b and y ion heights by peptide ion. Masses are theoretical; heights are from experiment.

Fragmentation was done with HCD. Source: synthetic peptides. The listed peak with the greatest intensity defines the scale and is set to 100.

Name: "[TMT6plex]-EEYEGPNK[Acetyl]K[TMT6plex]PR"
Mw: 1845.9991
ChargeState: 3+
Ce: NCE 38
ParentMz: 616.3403
mzs: [175.119, 272.172, 315.218, 359.213, 400.271, 488.255, 505.819, 534.330, 598.851, 609.796, 629.430, 651.319, 680.383, 744.904, 780.361, 788.425, 837.383, 913.578, 1048.479, 1067.652, 1218.584]
intensities: [18, 24, 4, 19, 8, 35, 14, 100, 8, 3, 5, 27, 25, 26, 48, 36, 38, 5, 5, 8, 3]
ann: ["y1", "y2", "y3(2+)", "b1", "y4(2+)", "b2", "y6(2+)", "y7(2+)", "y8(2+)", "b8(2+)", "y3", "b3", "y9(2+)", "y10(2+)", "b4", "b9(2+)", "b5", "y5", "b7", "y7", "b8"]

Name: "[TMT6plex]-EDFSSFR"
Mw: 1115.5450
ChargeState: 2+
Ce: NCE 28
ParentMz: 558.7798
mzs: [175.119, 322.187, 359.213, 409.219, 474.240, 621.308, 643.320, 708.340, 758.347, 795.372, 942.441]
intensities: [60, 5, 15, 5, 100, 10, 98, 16, 14, 45, 25]
ann: ["y1", "y2", "b1", "y3", "b2", "b3", "y5", "b4", "y6", "b5", "b6"]

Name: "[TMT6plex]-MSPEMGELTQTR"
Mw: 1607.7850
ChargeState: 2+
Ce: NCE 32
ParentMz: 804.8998
mzs: [175.119, 361.211, 448.243, 505.273, 618.357, 674.338, 862.400, 935.461, 991.443, 1064.504, 1104.527, 1161.557, 1205.574, 1248.589, 1434.681]
intensities: [33, 83, 83, 8, 33, 42, 17, 33, 58, 8, 25, 100, 17, 83, 17]
ann: ["y1", "b1", "b2", "y4", "y5", "b4", "b6", "y8", "b7", "y9", "b8", "y10", "b9", "y11", "b11"]

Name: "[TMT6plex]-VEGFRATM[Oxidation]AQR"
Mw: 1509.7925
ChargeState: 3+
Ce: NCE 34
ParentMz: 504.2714
mzs: [175.119, 303.178, 311.652, 329.239, 347.171, 374.215, 409.740, 425.222, 445.258, 458.281, 495.782, 515.303, 521.250, 527.267, 569.300, 591.788, 604.818, 622.298, 662.371, 668.848, 693.335]
intensities: [100, 11, 5, 23, 4, 29, 70, 9, 8, 66, 66, 48, 15, 42, 35, 13, 36, 15, 26, 47, 25]
ann: ["y1", "y2", "y5(2+)", "b1", "y6(2+)", "y3", "b5(2+)", "y7(2+)", "b6(2+)", "b2", "b7(2+)", "b3", "y4", "y9(2+)", "b8(2+)", "y10(2+)", "b9(2+)", "y5", "b4", "b10(2+)", "y6"]